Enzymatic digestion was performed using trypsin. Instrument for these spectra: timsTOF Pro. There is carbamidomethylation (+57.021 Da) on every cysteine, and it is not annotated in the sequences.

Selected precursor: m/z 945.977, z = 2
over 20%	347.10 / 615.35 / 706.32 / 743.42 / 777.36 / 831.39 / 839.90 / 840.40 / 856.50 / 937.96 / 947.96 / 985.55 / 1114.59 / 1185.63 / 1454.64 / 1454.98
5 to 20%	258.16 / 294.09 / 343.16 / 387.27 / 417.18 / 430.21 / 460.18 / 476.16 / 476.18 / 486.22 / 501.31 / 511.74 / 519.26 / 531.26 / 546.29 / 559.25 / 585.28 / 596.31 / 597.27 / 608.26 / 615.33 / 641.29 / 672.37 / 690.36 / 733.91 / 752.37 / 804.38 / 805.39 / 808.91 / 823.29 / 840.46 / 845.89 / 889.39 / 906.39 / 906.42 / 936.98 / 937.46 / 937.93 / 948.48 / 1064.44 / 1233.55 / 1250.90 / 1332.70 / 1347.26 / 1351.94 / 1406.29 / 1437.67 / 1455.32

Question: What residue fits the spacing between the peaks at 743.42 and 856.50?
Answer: gap=113.08; residue=leucine or isoleucine (L/I); residue mass=113.08

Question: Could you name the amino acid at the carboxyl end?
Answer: R (arginine).

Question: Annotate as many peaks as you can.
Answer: 387.27: y(3) | 501.31: y(4) | 615.35: y(5) | 743.42: y(6) | 856.50: y(7) | 985.55: y(8) | 1114.59: y(9) | 1185.63: y(10) | 1332.70: y(11) | 777.36: b(6) | 906.42: b(7) | 889.39: b(7)-NH3 | 936.98: precursor-H2O(2+) | 937.46: precursor-NH3(2+)

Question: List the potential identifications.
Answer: ICREFAEELQNNLVR, almost certain, 99%

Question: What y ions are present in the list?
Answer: y3, y4, y5, y6, y7, y8, y9, y10 and y11.

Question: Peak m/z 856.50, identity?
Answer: The peak at m/z 856.50 belongs to y(7), i.e. the last 7 residues (LQNNLVR), charge 1+.

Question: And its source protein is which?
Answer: Histidine ammonia-lyase (BJG266_LOCUS9727, A0A813YP33, Adineta steineri), residues 96 to 110.